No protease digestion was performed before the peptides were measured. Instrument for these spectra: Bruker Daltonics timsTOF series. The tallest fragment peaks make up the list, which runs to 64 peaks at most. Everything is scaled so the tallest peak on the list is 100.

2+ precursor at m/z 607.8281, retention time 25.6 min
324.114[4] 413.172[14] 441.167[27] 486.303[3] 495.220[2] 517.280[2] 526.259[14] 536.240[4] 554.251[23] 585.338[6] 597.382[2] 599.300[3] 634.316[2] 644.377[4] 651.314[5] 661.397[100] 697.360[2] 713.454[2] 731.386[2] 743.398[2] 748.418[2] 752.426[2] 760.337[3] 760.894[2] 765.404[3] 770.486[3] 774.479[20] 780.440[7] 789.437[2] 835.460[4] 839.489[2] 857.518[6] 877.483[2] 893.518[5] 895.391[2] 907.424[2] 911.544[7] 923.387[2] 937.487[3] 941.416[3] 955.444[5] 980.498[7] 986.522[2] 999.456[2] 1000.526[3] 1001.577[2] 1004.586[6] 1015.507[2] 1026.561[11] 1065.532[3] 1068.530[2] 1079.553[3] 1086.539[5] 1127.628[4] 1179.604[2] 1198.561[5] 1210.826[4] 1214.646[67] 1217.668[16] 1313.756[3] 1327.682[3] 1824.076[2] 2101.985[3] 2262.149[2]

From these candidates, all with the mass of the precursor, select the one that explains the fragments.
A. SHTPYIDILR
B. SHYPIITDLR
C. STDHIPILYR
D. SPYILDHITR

Answer: C
Matched b and y ions stand at 1 for A, 1 for B, 9 for C and 1 for D.

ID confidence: 0.99
Peak annotations:
661.397  y5
774.479  y6 +I
911.544  y7 +H
1026.561  y8 +D
1127.628  y9 +T
441.167  b4
554.251  b5 +I
651.314  b6 +P
877.483  b8 +IL
644.377  y5-NH3
536.240  b5-H2O
413.172  a4
526.259  a5
599.300  prec-NH3++
1214.646  prec